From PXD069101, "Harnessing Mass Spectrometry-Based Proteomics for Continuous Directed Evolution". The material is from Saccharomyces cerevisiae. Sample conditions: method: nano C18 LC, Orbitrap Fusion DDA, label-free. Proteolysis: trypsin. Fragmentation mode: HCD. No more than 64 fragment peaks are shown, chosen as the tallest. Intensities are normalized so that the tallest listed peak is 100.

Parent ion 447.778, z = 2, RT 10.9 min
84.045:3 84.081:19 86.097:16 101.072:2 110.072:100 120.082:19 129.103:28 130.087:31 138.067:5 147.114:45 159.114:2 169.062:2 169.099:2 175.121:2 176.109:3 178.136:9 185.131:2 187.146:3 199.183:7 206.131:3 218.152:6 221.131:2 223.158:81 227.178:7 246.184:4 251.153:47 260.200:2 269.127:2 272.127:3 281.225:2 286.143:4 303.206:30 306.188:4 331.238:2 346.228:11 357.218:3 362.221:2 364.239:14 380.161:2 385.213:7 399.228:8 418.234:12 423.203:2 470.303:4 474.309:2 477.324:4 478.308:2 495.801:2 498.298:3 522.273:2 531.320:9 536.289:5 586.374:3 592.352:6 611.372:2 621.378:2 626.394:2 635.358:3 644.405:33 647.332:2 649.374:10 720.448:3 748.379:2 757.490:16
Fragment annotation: 84.081 imm K-NH3, 86.097 imm L/I, 110.072 imm H, 129.103 y1-H2O, 130.087 y1-NH3, 147.114 y1, 199.183 internal II-CO, 223.158 a2, 227.178 internal II, 246.184 y2, 251.153 b2, 272.127 internal DGV, 286.143 internal IDG, 303.206 y3, 346.228 b3-H2O, 364.239 b3, 385.213 internal IDGV, 399.228 internal IIDG, 418.234 y4, 477.324 b4, 531.320 y5, 592.352 b5, 621.378 a6, 626.394 y6-H2O, 644.405 y6, 649.374 b6, 757.490 y7
Peptide call: HIIIDGVK, firm, 99%
Intensity explained: 82%; Cleavages seen: 7 of 7; Measured neutral mass: 893.541 Da